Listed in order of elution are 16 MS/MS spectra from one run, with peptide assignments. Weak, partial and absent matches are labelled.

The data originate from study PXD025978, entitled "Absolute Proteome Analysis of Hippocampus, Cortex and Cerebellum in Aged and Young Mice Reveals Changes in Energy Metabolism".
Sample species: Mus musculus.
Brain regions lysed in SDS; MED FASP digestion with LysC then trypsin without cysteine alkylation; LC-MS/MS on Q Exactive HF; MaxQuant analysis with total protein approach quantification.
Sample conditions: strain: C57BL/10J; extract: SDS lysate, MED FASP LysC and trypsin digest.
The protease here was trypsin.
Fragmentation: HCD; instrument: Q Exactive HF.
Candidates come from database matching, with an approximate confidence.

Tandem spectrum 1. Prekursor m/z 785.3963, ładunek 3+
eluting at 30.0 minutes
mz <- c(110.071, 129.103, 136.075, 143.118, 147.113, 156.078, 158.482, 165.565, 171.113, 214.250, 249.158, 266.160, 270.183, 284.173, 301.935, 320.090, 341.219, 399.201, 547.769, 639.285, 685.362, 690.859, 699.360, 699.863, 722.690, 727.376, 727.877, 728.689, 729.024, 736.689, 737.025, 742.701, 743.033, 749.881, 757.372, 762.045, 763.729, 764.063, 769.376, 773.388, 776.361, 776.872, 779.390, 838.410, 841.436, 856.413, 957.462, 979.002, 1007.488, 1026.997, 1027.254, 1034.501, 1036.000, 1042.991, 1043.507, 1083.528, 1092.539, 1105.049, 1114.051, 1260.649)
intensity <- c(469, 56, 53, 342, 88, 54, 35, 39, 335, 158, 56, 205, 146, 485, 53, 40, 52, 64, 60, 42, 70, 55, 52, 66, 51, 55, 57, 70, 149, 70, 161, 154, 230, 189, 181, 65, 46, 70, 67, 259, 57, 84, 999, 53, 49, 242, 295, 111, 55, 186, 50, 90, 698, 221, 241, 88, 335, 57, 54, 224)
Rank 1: AVVASSRLGSASSSHTSIQEN[+0.9840]HK
ID confidence: 90%
Other candidates: none
Modified residues: deamidation on N21
Calculated mass: 2353.1622 Da
Intensity explained: 71%
Ion assignments: y1 147.113, y2 284.173, y3 399.201, y6 769.376, y7 856.413, y8 957.462, y9^2 547.769, y19^2 1007.488, y20^2 1042.991, y21^2 1092.539, y21^3 728.689, b2 171.113, b3 270.183, b4 341.219, b14 1260.649, b15^2 699.360, b16^2 749.881, b21^2 1036.000, y1-18 129.103, y2-18 266.160, y5-17 639.285, y7-18 838.410, y20-17^2 1034.501, y21-18^2 1083.528, b15-17^2 690.859, b18-17^2 841.436, b21-18^2 1026.997, a2 143.118, p-18^3 779.390, immonium H 110.071, b15^2 13C 699.863, y21^3 13C 729.024

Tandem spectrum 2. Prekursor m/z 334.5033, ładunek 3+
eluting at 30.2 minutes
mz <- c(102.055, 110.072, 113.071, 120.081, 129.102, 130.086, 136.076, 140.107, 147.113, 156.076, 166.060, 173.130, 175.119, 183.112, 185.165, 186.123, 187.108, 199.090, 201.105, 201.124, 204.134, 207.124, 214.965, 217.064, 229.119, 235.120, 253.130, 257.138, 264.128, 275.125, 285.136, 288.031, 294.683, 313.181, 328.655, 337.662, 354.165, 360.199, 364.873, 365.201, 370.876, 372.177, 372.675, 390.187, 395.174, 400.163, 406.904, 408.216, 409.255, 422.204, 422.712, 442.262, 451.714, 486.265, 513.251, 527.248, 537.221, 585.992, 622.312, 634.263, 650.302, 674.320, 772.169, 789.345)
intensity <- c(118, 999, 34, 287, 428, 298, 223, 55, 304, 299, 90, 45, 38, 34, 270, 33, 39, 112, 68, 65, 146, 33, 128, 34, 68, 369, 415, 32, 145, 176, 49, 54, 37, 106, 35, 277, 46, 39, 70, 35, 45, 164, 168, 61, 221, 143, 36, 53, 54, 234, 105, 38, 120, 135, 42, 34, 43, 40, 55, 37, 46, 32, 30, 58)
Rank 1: VLDFHHPH
ID confidence: 99%
Other candidates: none
Modified residues: none
Calculated mass: 1000.4879 Da
Intensity explained: 48%
Peptide ends: one end was not made by the enzyme
Ion assignments: y1 156.076, y2 253.130, y3 390.187, y4 527.248, y4^2 264.128, y5 674.320, y5^2 337.662, y6 789.345, y6^2 395.174, y7^2 451.714, y2-18 235.120, y3-18 372.177, a2 185.165, internal DFH 400.163, internal DFHH 537.221, immonium H 110.072, immonium F 120.081

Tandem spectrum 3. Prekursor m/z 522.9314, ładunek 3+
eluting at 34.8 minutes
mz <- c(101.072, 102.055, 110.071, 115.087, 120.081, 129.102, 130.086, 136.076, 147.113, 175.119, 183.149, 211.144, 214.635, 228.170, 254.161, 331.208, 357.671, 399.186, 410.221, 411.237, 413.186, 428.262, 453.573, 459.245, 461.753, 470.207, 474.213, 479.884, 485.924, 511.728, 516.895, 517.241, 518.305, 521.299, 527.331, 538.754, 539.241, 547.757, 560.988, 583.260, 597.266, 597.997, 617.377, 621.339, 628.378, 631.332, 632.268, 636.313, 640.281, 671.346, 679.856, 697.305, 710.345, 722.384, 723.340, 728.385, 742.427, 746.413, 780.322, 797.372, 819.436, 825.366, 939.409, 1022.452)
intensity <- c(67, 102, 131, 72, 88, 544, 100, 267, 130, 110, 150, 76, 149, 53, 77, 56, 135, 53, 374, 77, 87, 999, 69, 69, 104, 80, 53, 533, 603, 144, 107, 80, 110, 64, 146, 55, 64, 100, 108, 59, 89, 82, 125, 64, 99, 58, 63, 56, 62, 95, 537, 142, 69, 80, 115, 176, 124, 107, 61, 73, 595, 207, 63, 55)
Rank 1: PREPCGGQNTVPGVR
ID confidence: 99%
Other candidates: none
Modified residues: none
Calculated mass: 1565.7733 Da
Intensity explained: 31%
Ion assignments: y1 175.119, y3 331.208, y4 428.262, y4^2 214.635, y5 527.331, y6 628.378, y7 742.427, b2 254.161, b5 583.260, b6 640.281, b7 697.305, b8 825.366, b8^2 413.186, b9 939.409, b9^2 470.207, y4-17 411.237, b10-18 1022.452, b10-18^2 511.728, a8 797.372, immonium Q 101.072, immonium E 102.055

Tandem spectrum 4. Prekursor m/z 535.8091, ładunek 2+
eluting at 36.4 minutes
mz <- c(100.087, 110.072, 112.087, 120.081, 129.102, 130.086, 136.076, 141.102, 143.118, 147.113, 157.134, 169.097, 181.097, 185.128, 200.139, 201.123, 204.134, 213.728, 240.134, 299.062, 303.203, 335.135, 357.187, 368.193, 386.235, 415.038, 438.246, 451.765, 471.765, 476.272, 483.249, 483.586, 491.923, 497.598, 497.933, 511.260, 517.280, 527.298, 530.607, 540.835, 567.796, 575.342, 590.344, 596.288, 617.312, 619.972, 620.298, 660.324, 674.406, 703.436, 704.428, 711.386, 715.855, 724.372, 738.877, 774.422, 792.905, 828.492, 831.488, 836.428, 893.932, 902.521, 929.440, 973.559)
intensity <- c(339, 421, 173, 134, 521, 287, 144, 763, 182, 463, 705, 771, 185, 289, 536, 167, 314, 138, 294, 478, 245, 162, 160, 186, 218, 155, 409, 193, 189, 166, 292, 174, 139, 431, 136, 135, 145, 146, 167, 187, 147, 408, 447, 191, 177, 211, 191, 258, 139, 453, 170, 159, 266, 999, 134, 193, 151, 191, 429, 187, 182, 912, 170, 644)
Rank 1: PAAQLTWRK
ID confidence: 99%
Other candidates: none
Modified residues: none
Calculated mass: 1069.6033 Da
Intensity explained: 33%
Ion assignments: y1 147.113, y4 590.344, y6 831.488, y7 902.521, y7^2 451.765, y8 973.559, b2 169.097, b3 240.134, b4 368.193, y1-18 129.102, y1-17 130.086, a2 141.102, p-17^2 527.298, immonium R-17 112.087

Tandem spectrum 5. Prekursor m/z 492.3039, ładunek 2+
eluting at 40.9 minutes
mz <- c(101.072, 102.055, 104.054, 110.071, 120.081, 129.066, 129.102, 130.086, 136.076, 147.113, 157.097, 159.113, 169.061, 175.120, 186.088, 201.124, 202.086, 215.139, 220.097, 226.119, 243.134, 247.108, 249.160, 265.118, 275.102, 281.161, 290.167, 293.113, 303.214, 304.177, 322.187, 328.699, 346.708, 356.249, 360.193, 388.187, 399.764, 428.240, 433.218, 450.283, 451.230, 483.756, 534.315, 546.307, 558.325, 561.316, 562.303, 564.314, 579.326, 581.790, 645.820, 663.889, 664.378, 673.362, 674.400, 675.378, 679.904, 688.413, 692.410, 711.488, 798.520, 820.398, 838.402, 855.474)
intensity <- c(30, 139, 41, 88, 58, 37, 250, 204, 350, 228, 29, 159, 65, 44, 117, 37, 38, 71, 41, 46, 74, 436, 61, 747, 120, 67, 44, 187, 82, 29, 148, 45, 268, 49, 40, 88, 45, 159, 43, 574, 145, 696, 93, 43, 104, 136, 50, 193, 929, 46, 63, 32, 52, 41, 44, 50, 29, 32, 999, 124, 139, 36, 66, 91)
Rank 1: GQSPVRVLK
ID confidence: 35%
Other candidates: none
Ion assignments: y1 147.113, y6 711.488, y6^2 356.249, y7 798.520, y7^2 399.764, b2 186.088, y1-18 129.102, y1-17 130.086, b2-17 169.061, b5-18 451.230, immonium Q 101.072

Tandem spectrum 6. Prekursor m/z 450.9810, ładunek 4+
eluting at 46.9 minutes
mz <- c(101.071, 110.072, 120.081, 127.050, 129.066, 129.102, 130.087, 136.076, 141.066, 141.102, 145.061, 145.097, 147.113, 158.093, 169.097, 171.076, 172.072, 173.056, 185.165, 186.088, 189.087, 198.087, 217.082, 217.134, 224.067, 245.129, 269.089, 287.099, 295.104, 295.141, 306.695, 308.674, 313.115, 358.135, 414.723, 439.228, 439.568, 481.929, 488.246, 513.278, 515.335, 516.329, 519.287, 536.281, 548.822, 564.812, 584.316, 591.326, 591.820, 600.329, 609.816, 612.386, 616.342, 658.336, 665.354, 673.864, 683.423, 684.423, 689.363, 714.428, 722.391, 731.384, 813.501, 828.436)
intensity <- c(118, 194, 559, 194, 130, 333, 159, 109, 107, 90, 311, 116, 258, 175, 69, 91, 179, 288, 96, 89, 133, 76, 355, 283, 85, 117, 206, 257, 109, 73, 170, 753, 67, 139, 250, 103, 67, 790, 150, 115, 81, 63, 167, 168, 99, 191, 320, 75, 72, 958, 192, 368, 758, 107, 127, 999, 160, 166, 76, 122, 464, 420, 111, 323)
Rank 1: N[+0.9840]GNAPFAQRIDPSREK
ID confidence: 80%
Other candidates: NGN[+0.9840]APFAQRIDPSREK - 15%
Positional isomers that this scan does not fully resolve.
Ion assignments for the leading candidate: y1 147.113, y4 519.287, y5 616.342, y5^2 308.674, y9^2 564.812, y10^2 600.329, y11^2 673.864, y12^2 722.391, y12^3 481.929, b2 173.056, b3 287.099, b4 358.135, y1-18 129.102, y1-17 130.087, y10-18^2 591.326, y10-17^2 591.820, y11-17^2 665.354, b3-18 269.089, a2 145.061, internal AP-28 141.102, internal NA-28 158.093, internal AP 169.097, internal GN 172.072, internal NA 186.088, internal PF-28 217.134, internal PF 245.129, internal QRID 513.278, immonium Q 101.071, immonium F 120.081

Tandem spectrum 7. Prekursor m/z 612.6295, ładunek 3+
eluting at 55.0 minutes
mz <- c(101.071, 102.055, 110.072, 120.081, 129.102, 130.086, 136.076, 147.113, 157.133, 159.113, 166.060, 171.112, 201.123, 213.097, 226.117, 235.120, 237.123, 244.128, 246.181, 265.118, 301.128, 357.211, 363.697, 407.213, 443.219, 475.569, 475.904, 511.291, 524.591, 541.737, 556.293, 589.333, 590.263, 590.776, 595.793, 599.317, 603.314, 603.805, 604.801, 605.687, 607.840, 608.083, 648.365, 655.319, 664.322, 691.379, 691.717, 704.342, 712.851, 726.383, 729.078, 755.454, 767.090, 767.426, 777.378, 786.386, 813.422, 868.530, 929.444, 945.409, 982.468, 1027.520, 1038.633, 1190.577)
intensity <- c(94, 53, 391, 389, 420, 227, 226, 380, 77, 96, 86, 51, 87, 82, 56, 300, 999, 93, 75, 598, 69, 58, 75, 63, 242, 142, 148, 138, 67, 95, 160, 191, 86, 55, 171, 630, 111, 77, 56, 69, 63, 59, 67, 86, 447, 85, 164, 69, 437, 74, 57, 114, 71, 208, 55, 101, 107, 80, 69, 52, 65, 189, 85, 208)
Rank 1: unassigned

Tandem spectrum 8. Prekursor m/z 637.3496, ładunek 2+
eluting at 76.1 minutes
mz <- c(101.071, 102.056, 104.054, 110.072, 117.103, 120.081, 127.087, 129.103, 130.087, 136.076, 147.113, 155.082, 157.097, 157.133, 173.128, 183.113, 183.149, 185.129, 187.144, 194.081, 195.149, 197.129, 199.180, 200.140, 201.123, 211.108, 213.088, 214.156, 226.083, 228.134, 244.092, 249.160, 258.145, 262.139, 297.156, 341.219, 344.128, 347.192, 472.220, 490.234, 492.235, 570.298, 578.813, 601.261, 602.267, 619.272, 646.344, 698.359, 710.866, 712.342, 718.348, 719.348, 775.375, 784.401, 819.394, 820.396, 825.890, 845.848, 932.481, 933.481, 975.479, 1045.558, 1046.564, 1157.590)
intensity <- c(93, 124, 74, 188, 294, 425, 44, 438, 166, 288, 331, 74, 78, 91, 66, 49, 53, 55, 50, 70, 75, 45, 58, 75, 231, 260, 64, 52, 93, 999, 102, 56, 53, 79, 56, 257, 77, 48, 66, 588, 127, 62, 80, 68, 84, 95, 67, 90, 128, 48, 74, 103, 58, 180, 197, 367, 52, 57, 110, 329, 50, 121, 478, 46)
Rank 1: VQLLTVEPMDK isolated at M+1
ID confidence: 99%
Other candidates: none
Modified residues: none
Calculated mass: 1271.6795 Da
Intensity explained: 60%
Ion assignments: y1 147.113, y2 262.139, y4 490.234, y5 619.272, y6 718.348, y7 819.394, y8 932.481, y9 1045.558, b2 228.134, b3 341.219, y1-18 129.103, y1-17 130.087, y4-18 472.220, y5-18 601.261, b2-17 211.108, a2 200.140, internal PMD 344.128, immonium Q 101.071, immonium E 102.056, immonium M 104.054, y5-18 13C 602.267, y6 13C 719.348, y7 13C 820.396, y8 13C 933.481, y9 13C 1046.564

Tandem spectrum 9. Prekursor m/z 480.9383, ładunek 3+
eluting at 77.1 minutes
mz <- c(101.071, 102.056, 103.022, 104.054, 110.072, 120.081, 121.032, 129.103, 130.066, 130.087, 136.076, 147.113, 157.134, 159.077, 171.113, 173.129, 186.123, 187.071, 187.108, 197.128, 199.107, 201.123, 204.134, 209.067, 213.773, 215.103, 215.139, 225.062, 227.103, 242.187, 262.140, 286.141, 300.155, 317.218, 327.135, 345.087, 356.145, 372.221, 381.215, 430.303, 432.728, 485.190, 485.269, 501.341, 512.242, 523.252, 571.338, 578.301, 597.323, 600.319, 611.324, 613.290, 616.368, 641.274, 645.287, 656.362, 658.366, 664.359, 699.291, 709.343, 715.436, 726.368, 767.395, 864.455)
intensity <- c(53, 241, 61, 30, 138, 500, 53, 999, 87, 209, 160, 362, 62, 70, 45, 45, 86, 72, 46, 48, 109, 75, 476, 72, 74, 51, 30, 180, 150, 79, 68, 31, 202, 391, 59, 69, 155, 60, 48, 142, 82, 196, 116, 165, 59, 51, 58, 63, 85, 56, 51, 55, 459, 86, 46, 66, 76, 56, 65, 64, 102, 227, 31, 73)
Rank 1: LKPEEEVDALLGK
ID confidence: 99%
Other candidates: none
Modified residues: none
Calculated mass: 1439.7872 Da
Intensity explained: 58%
Peptide ends: one end was not made by the enzyme
Ion assignments: y1 147.113, y2 204.134, y3 317.218, y4 430.303, y5 501.341, y6 616.368, y7 715.436, y12^2 664.359, b2 242.187, b5 597.323, b6 726.368, y1-18 129.103, y1-17 130.087, y2-18 186.123, y2-17 187.108, b6-17 709.343, internal VDA 286.141, internal DAL 300.155, internal PEE 356.145, internal PEEE 485.190, immonium E 102.056

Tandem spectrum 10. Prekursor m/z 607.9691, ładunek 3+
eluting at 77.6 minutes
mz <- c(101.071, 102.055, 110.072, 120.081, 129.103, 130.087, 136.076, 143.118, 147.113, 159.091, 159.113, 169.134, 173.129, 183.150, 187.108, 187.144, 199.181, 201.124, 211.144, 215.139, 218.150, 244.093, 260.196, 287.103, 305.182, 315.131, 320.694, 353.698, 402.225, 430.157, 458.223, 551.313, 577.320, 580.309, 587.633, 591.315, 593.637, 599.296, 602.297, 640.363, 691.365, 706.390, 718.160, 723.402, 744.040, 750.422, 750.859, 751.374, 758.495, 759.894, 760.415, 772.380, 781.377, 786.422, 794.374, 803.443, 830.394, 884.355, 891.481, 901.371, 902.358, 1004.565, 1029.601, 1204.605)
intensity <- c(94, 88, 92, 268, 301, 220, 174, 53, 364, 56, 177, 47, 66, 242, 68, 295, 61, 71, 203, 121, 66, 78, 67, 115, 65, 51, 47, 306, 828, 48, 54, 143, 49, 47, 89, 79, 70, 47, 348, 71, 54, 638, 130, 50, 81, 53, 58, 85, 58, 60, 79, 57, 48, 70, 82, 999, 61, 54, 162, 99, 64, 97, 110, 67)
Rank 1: TLNEADCATVPPAIRSY isolated at M+1
ID confidence: 90%
Other candidates: none
Modified residues: none
Calculated mass: 1819.8774 Da
Intensity explained: 45%
Ion assignments: y6 706.390, y6^2 353.698, y7 803.443, y7^2 402.225, b2 215.139, b4 458.223, y7-17 786.422, b9-18 901.371, b9-17 902.358, a2 187.144, internal TV-28 173.129, internal TV 201.124, internal NE 244.093, internal NEA 315.131, internal NEAD 430.157, immonium E 102.055, immonium Y 136.076

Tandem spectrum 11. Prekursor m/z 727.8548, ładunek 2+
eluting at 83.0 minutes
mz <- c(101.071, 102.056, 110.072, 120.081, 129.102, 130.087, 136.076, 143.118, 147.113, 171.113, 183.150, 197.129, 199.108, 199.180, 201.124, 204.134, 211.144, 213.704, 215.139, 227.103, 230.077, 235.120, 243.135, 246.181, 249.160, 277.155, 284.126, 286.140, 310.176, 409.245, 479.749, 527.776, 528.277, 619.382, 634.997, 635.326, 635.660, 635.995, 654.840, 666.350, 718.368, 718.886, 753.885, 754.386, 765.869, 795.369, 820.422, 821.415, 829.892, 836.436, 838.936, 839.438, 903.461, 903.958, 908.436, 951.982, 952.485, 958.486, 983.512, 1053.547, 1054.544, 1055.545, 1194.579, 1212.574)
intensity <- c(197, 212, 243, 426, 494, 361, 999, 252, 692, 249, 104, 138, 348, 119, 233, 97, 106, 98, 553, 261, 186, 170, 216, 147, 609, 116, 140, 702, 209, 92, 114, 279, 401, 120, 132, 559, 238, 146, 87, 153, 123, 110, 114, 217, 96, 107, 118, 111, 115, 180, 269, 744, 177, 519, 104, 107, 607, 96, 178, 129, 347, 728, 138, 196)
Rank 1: ELDNFCNPIVYK
ID confidence: 99%
Other candidates: none
Modified residues: none
Calculated mass: 1453.6912 Da
Intensity explained: 30%
Ion assignments: y1 147.113, y2 310.176, y3 409.245, y5 619.382, y7 836.436, y8 983.512, y10 1212.574, b2 243.135, y1-18 129.102, y1-17 130.087, a1 102.056, a2 215.139, immonium F 120.081, immonium Y 136.076

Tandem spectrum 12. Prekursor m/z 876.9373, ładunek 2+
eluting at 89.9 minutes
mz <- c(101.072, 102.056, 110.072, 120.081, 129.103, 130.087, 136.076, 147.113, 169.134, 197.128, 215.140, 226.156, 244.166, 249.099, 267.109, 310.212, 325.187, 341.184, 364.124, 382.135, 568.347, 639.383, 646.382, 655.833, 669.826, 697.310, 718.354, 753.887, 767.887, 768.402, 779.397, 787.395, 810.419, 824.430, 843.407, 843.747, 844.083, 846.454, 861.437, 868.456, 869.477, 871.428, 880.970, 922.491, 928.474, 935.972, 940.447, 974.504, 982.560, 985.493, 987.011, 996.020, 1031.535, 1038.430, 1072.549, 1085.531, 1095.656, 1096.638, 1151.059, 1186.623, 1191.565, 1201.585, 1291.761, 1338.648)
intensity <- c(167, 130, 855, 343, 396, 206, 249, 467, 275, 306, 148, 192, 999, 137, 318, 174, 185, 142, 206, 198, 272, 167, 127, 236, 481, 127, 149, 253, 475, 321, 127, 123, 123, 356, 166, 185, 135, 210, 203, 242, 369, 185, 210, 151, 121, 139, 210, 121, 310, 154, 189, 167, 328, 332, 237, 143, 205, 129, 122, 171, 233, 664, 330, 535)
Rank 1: EHDLAMINQLLDDPK isolated at M+1
ID confidence: 75%
Other candidates: none
Ion assignments: y1 147.113, y2 244.166, y10 1186.623, b2 267.109, b3 382.135, y1-18 129.103, y1-17 130.087, y2-18 226.156, y3-18 341.184, b2-18 249.099, b3-18 364.124, a1 102.056, immonium Q 101.072, immonium H 110.072

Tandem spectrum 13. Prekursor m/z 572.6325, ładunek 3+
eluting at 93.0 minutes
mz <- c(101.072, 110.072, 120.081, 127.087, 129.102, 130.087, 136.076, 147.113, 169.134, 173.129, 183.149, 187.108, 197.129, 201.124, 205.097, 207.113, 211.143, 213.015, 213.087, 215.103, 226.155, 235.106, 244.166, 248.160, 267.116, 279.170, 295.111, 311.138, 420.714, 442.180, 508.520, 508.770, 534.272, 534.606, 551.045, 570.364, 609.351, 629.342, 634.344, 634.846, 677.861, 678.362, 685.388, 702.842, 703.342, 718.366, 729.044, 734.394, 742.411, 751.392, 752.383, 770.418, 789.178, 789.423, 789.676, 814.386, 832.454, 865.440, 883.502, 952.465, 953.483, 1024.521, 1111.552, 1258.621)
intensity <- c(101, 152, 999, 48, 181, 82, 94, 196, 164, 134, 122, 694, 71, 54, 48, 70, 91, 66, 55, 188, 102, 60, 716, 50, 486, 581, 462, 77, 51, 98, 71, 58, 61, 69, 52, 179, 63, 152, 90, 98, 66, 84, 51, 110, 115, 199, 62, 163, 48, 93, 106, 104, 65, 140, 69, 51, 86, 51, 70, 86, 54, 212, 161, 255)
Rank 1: DVFSPIGERLGWDPK
ID confidence: 85%
Other candidates: none
Modified residues: none
Calculated mass: 1714.8679 Da
Intensity explained: 37%
Ion assignments: y1 147.113, y2 244.166, y11^2 634.344, y12^2 677.861, y13^2 751.392, b2 215.103, y1-18 129.102, y1-17 130.087, y2-18 226.155, a2 187.108, immonium F 120.081, y11^2 13C 634.846, y12^2 13C 678.362

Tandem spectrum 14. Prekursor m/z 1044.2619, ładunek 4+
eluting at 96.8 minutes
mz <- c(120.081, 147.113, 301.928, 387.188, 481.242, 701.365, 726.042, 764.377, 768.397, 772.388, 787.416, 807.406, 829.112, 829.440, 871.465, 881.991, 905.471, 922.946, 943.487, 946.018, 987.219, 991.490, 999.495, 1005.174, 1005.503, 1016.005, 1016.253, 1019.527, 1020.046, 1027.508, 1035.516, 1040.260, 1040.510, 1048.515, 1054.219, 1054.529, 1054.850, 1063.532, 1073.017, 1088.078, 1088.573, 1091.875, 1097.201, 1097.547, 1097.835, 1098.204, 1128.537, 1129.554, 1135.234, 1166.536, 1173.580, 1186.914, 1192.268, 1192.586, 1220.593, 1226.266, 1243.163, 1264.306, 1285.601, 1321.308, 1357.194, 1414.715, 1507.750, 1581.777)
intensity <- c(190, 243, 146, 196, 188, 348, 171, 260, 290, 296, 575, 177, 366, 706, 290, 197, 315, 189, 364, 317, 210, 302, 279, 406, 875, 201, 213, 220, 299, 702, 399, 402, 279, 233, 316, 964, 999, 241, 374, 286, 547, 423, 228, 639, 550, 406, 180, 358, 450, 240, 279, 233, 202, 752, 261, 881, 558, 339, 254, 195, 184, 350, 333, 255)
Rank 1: GGVNGLTGDLEFGEN[+0.9840]GGNPNVHFEILGTNYGEELGRGVRK
ID confidence: 80%
Other candidates: none
Ion assignments: y1 147.113, y14^2 768.397, y17^2 946.018, y19^2 1088.078, y22^2 1243.163, y22^3 829.112, y25^2 1357.194, y26^2 1414.715, y26^3 943.487, y28^2 1507.750, y28^3 1005.503, y29^3 1054.529, y30^3 1097.547, y31^3 1135.234, y32^3 1173.580, y33^3 1192.586, y34^3 1226.266, b6-17 481.242, internal LTGD 387.188, immonium F 120.081, y22^3 13C 829.440, y19^2 13C 1088.573

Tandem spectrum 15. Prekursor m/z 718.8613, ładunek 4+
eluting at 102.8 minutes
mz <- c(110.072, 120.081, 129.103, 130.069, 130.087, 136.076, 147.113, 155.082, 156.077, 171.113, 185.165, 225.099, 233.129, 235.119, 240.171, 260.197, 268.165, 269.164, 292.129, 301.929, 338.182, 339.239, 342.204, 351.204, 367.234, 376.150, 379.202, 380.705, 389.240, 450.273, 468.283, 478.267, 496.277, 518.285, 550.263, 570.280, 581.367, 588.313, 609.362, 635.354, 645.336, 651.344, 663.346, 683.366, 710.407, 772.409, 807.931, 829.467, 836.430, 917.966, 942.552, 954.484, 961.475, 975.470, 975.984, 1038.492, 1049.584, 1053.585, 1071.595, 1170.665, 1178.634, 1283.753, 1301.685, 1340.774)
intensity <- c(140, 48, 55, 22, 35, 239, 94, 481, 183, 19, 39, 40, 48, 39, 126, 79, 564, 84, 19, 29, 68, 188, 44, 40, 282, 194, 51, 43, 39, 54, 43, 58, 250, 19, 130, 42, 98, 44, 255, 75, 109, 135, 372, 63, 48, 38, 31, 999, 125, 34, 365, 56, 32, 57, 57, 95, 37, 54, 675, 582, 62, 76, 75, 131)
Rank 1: HSLPDLPYDYGALEPHINAQIMQLH
ID confidence: 99%
Other candidates: none
Modified residues: none
Calculated mass: 2871.4014 Da
Intensity explained: 27%
Peptide ends: one end was not made by the enzyme
Ion assignments: y1 156.077, y2 269.164, y8 954.484, y11 1301.685, y11^2 651.344, y13^2 772.409, y14^2 807.931, y15^2 836.430, y16^2 917.966, y17^2 975.470, b2 225.099, b3 338.182, b5 550.263, b6 663.346, b7^2 380.705, b9 1038.492, b6-18 645.336, a6 635.354, internal YGA 292.129, internal PYD 376.150, immonium H 110.072, immonium Y 136.076

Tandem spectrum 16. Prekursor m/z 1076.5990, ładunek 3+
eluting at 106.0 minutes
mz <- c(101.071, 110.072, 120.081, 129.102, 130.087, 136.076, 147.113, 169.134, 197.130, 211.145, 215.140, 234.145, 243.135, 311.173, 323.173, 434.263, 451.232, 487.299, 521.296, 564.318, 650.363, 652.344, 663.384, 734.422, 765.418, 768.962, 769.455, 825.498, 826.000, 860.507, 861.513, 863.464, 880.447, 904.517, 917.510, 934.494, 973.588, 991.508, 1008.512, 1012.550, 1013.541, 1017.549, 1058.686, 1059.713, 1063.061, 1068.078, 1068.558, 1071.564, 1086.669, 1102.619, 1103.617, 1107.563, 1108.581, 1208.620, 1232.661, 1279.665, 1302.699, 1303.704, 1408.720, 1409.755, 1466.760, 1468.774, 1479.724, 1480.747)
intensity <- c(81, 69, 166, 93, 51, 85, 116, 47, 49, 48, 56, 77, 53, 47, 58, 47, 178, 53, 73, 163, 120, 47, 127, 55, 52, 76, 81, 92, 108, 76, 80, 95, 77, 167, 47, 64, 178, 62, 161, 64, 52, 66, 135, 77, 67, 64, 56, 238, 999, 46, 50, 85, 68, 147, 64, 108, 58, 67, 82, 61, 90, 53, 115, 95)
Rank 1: none found